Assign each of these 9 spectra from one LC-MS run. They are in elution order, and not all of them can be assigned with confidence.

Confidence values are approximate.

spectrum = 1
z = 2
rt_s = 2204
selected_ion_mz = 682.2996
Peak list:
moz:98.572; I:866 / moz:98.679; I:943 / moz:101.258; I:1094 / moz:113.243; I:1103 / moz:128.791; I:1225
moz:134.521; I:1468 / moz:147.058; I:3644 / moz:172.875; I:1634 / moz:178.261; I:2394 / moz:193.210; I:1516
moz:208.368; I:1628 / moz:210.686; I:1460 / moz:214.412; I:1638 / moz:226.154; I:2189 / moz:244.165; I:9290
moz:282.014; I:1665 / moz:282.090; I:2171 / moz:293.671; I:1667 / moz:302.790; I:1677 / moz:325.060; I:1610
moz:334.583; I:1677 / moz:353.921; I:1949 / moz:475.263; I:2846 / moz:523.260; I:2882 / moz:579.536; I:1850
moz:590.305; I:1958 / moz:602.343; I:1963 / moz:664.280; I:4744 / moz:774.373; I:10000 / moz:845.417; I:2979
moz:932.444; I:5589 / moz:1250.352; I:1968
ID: DAAC[+71.0371]SAPSN[+0.9840]GDRK (confidence 70%) / anything else (confidence 30%)
Fragment annotation: y4 at 475.263, y7 at 774.373, y8 at 845.417, y9 at 932.444

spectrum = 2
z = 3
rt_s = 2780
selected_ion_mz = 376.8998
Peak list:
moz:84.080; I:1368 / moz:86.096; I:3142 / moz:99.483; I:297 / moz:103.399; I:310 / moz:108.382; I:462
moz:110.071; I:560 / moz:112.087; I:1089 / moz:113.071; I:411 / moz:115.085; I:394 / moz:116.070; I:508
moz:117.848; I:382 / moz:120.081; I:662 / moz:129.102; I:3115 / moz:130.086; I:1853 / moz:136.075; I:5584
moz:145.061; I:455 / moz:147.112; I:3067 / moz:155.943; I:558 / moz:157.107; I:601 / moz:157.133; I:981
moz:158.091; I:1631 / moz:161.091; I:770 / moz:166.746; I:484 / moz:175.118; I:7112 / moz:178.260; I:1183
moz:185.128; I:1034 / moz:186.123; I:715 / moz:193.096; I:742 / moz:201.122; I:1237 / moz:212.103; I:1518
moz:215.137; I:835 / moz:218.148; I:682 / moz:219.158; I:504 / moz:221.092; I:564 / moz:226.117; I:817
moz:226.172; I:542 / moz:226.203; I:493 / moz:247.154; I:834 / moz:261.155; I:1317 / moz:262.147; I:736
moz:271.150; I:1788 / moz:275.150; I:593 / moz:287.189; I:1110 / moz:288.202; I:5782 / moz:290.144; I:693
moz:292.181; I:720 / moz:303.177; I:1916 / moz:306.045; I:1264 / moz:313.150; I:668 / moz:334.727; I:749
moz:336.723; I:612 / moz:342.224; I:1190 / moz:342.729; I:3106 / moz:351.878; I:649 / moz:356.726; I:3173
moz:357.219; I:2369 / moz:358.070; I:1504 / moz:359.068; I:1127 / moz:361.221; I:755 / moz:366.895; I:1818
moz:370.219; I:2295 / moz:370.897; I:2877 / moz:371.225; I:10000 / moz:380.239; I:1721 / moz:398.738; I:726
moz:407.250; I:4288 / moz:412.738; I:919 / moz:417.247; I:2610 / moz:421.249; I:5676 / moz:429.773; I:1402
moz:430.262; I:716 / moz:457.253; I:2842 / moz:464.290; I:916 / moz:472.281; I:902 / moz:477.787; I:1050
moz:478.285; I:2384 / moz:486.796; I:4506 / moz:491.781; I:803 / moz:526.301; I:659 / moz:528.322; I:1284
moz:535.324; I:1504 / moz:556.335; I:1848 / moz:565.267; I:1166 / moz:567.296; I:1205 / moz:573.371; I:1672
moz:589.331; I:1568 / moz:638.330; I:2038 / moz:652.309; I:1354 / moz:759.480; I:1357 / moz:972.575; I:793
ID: GGRVSVLTALR (confidence 98%)
Chemical formula: C48H89N17O14 | Theoretical neutral mass: 1127.6775 Da | Backbone bonds with an ion: 6 of 10 | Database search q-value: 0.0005 | Termini: one end was not made by the enzyme
Fragment annotation: y1 at 175.118, y2 at 288.202, y5 at 573.371, y5++ at 287.189, y6++ at 336.723, y7++ at 380.239, y8++ at 429.773, b3 at 271.150, b4 at 370.219, b5 at 457.253, b9++ at 421.249, b10++ at 477.787, y1-H2O at 157.107, y1-NH3 at 158.091, b9-NH3++ at 412.738, a4 at 342.224, precursor-H2O+++ at 370.897, precursor-NH3+++ at 371.225, L/I immonium at 86.096, R-NH3 immonium at 112.087

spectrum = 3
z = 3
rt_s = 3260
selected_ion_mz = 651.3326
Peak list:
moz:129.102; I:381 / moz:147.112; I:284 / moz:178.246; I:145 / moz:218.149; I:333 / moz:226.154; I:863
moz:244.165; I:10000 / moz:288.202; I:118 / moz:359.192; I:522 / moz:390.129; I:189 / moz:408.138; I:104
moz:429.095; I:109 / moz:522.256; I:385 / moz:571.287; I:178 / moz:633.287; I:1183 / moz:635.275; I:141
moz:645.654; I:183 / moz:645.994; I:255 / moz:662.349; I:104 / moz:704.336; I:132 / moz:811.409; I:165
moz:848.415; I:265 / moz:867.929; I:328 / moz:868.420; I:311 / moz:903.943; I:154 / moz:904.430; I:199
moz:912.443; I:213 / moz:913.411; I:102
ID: KQEQDQIRN[Deamidated]EHIVDAK (confidence 75%) / KQEQDQ[Deamidated]IRNEHIVDAK (confidence 10%) / anything else (confidence 15%)
Fragment annotation for the first candidate: y1 at 147.112, y2 at 218.149, y11++ at 662.349, y14++ at 848.415, y15++ at 912.443, b9++ at 571.287, b11++ at 704.336, b14++ at 867.929, y1-H2O at 129.102, y15-NH3++ at 903.943, precursor-NH3+++ at 645.654, precursor-NH3+++ 13C at 645.994

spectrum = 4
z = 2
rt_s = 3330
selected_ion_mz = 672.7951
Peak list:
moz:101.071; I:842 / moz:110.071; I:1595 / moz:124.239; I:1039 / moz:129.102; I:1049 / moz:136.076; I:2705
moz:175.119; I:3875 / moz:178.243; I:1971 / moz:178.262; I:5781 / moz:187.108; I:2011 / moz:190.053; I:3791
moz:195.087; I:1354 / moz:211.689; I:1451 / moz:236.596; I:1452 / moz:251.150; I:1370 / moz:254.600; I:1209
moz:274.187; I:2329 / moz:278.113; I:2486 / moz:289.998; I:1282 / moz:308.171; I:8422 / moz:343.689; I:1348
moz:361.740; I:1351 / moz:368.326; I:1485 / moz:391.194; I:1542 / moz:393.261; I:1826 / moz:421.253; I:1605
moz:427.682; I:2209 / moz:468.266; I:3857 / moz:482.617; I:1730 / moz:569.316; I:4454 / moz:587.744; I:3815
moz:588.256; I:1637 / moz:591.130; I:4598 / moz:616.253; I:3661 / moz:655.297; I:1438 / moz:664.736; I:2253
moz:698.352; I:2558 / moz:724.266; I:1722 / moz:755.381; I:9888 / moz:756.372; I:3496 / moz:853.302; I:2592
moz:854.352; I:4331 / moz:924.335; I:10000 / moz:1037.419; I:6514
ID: IGHLAEDCDSER (confidence 90%)
Fragment annotation: y1 at 175.119, y3 at 391.194, y7 at 853.302, y8 at 924.335, y9 at 1037.419, y10++ at 587.744, y11++ at 616.253, b3 at 308.171, b4 at 421.253, a4 at 393.261, H immonium at 110.071

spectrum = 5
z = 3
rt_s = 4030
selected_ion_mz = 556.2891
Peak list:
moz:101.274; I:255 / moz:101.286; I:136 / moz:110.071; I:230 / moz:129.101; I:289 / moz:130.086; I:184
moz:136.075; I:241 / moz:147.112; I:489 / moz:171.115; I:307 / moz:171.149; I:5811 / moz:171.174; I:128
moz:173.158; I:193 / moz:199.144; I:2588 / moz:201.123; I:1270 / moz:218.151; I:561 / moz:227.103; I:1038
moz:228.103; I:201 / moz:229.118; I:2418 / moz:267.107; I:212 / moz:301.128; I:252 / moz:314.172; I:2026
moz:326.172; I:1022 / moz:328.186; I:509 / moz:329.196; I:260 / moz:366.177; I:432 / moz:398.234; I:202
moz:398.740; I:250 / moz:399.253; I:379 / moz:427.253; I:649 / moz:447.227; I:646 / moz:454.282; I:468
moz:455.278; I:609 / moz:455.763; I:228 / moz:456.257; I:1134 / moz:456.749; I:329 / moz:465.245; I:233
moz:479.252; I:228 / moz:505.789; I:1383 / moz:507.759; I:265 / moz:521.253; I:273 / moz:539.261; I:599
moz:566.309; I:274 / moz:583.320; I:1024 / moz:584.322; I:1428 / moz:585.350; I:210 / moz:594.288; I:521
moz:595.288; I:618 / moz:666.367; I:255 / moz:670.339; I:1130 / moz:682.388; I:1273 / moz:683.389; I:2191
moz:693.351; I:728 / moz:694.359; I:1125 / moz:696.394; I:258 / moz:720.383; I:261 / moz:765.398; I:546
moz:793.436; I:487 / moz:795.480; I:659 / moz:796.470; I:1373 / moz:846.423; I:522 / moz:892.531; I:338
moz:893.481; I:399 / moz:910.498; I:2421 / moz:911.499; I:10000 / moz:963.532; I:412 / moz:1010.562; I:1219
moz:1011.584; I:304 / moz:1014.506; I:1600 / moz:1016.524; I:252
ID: VEVPEVPAPTKN[Deamidated]EEK (confidence 50%) / anything else (confidence 50%)
Fragment annotation: y1 at 147.112, y7 at 846.423, y9 at 1014.506, y9++ at 507.759, y12++ at 670.339, y12+++ at 447.227, b2 at 229.118, b3 at 328.186, y1-H2O at 129.101, y1-NH3 at 130.086, y6-H2O++ at 366.177, a2 at 201.123

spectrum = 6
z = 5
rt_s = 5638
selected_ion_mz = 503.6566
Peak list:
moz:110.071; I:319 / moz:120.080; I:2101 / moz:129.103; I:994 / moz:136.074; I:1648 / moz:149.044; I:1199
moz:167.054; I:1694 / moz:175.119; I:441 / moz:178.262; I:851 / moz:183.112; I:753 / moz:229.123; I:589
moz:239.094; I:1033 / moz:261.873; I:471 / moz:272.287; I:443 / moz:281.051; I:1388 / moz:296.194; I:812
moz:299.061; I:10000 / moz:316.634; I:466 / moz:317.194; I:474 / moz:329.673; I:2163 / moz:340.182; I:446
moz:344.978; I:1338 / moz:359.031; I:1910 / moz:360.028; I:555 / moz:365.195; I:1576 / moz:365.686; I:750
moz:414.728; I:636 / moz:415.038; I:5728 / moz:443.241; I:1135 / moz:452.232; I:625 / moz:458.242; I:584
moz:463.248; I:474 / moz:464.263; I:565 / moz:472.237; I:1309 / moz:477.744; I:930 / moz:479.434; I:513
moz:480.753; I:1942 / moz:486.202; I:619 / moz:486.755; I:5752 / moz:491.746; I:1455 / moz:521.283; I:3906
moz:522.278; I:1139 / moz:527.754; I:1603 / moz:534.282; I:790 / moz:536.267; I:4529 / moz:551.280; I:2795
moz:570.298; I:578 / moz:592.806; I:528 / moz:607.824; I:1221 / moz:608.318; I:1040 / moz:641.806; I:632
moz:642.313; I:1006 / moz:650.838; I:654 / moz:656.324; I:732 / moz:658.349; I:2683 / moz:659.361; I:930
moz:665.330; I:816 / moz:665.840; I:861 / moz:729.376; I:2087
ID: not identified

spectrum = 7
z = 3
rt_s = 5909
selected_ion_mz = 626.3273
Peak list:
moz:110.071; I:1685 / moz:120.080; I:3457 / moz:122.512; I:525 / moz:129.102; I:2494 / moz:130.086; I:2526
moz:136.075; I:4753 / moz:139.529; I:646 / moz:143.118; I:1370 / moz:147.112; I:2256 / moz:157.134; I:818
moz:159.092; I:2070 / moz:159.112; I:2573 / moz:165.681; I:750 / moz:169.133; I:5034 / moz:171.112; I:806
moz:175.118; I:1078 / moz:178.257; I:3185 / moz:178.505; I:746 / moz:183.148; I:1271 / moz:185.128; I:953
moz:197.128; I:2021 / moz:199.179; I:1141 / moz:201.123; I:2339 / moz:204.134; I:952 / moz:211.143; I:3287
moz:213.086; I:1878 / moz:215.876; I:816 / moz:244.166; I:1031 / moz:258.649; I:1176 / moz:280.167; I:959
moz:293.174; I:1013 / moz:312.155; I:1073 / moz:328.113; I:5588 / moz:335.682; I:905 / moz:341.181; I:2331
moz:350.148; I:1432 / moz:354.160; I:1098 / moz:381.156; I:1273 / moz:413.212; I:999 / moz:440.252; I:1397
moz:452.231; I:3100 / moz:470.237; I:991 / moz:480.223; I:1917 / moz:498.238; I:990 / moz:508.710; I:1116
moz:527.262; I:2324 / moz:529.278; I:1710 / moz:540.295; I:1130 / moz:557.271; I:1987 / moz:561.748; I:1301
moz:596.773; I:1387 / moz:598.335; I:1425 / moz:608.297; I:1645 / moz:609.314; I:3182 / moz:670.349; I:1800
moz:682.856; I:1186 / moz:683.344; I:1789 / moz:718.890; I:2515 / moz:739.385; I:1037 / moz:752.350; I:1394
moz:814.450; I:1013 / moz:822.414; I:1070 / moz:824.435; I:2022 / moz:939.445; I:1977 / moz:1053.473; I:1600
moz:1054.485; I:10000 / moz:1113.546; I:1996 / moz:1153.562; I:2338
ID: DPDIPLITDNLSGIEHK (confidence 85%) / anything else (confidence 15%)
Chemical formula: C82H133N21O29 | Theoretical neutral mass: 1875.9578 Da | Backbone bonds with an ion: 7 of 16 | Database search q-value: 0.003 | Termini: one end was not made by the enzyme
Fragment annotation: y1 at 147.112, y3 at 413.212, y6 at 670.349, y6++ at 335.682, y10 at 1113.546, y10++ at 557.271, y13++ at 718.890, b2 at 213.086, b3 at 328.113, y1-H2O at 129.102, y1-NH3 at 130.086, y9-NH3++ at 498.238, y15-NH3++ at 824.435, H immonium at 110.071

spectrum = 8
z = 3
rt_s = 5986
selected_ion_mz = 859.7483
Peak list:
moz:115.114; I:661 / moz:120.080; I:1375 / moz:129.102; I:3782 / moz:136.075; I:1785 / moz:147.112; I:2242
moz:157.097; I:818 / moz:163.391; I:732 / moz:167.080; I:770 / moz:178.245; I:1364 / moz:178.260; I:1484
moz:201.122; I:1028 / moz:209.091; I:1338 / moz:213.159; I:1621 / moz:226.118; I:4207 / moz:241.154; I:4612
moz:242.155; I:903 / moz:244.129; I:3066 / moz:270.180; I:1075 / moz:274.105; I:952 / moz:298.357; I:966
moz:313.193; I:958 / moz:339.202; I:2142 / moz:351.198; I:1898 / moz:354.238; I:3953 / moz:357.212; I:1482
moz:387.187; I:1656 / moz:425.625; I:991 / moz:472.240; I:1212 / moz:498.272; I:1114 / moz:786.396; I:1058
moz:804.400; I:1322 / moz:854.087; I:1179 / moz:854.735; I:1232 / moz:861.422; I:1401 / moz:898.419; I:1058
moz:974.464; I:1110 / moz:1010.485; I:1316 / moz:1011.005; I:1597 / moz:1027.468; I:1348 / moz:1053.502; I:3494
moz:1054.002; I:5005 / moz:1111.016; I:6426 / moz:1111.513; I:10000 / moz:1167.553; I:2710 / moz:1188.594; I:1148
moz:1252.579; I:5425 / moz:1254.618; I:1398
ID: DKLN[Deamidated]SAIVYDRDFQYSYFGFK (confidence 90%)
Chemical formula: C121H169N27O36 | Theoretical neutral mass: 2576.2224 Da | Backbone bonds with an ion: 7 of 20 | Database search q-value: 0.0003
Fragment annotation: y1 at 147.112, y3 at 351.198, y4 at 498.272, y15++ at 974.464, y17++ at 1053.502, y18++ at 1111.016, y19++ at 1167.553, b2 at 244.129, b3 at 357.212, b4 at 472.240, y1-H2O at 129.102, b2-H2O at 226.118, b3-H2O at 339.202, int. N[Deamidated]SA at 274.105, int. LN[Deamidated]SA at 387.187, F immonium at 120.080, Y immonium at 136.075, y17++ 13C at 1054.002, y18++ 13C at 1111.513

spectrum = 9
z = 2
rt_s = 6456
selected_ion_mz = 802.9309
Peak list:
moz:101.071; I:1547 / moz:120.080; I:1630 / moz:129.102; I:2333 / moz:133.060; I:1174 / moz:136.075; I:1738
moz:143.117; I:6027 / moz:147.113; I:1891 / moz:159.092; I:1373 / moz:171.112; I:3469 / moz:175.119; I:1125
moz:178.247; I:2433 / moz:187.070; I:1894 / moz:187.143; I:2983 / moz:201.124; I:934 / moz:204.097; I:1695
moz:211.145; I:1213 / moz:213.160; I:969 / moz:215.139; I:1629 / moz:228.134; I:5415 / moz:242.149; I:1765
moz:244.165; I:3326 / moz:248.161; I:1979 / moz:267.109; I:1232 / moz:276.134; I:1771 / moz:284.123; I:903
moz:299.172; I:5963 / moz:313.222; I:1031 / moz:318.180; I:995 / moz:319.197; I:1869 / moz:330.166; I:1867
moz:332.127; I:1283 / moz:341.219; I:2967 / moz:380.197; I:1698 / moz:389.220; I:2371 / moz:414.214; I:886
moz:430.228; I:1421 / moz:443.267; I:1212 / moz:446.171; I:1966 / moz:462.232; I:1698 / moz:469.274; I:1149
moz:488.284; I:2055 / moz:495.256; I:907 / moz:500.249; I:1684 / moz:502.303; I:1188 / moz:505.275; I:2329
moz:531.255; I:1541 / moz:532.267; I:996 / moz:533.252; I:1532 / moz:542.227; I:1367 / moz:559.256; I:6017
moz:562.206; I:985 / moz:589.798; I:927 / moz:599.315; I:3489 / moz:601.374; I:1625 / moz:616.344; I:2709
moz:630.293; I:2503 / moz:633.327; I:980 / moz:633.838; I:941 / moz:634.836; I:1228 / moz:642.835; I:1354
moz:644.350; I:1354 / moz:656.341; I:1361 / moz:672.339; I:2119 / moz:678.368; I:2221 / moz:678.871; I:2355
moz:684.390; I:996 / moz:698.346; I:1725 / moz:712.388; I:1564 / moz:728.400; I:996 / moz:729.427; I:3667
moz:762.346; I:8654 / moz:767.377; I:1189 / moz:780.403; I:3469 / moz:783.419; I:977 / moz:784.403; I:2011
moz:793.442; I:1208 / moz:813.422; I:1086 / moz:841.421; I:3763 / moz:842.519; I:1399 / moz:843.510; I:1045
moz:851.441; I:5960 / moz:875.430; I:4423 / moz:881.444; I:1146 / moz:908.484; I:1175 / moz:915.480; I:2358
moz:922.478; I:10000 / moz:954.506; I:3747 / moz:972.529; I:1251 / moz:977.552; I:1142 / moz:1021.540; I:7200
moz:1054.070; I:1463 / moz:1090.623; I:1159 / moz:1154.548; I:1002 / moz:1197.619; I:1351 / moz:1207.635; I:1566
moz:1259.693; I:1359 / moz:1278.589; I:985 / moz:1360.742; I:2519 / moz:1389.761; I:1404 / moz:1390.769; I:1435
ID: GAVLQFILPSM[Oxidation]NLAN picked at isotope +1 (confidence 98%)
Chemical formula: C72H118N18O21S | Theoretical neutral mass: 1602.8440 Da | Backbone bonds with an ion: 8 of 14 | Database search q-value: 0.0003
Fragment annotation: y1 at 133.060, y2 at 204.097, y7 at 762.346, y8 at 875.430, b3 at 228.134, b4 at 341.219, b5 at 469.274, b6 at 616.344, b7 at 729.427, b8 at 842.519, y2-NH3 at 187.070, y3-H2O at 299.172, y7-CH4SO at 698.346, b6-NH3 at 599.315, a2 at 101.071, a4 at 313.222, F immonium at 120.080

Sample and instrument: Yeast (Saccharomyces cerevisiae) strains expressing HA-tagged Tom40 or a Tom40-18 variant were compared with a pdr5-deletion strain carrying the empty p426-ADH vector, four replicates each. The design likely probes proteins associated with the mitochondrial outer membrane translocase Tom40. The proteins were cleaved with trypsin. Ions fragmented via HCD.